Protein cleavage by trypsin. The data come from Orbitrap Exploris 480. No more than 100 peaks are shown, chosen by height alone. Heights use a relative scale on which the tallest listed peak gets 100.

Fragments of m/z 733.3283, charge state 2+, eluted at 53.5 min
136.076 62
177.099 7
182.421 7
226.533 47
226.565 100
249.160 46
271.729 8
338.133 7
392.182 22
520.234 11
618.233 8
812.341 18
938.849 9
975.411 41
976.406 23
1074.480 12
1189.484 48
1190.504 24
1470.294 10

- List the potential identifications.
  YIDVYYEDTER
Match confidence: very strong

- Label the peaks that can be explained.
  136.076 [immonium Y]; 249.160 [a2]; 392.182 [b3]; 520.234 [y4]; 812.341 [y6]; 975.411 [y7]; 976.406 [y7 13C]; 1074.480 [y8]; 1189.484 [y9]